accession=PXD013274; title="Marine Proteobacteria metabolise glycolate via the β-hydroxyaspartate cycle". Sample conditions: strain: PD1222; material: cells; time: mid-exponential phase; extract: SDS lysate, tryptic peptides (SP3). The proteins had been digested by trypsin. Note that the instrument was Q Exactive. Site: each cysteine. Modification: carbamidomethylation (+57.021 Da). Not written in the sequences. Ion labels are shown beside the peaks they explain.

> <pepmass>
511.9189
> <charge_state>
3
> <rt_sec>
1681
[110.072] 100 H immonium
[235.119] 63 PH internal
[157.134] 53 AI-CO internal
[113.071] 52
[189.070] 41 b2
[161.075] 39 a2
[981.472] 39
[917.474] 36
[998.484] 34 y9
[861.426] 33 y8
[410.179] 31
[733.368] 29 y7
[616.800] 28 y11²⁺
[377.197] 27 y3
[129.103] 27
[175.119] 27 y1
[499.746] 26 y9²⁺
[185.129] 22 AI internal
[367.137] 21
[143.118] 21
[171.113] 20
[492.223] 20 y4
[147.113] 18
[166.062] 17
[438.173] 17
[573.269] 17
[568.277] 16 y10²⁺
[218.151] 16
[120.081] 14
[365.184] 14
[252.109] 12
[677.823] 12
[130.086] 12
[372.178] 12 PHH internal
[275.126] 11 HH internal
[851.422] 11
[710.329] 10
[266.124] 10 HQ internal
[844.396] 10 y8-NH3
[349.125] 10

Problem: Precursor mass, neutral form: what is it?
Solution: Using (m/z − 1.00728) × 3, the mass is 1532.735 Da.

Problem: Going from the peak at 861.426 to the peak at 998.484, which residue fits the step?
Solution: The peaks are 137.058 apart, matching histidine (H) with residue mass 137.059.

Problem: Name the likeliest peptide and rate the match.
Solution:
- GMIPHHQGAIDMAR 0.99

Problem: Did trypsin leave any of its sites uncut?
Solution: Zero.

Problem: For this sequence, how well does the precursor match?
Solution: Theoretical m/z = 511.9186, thus error = +0.5 ppm.

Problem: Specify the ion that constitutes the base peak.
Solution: Identity of m/z 110.072: H immonium - the immonium ion of histidine.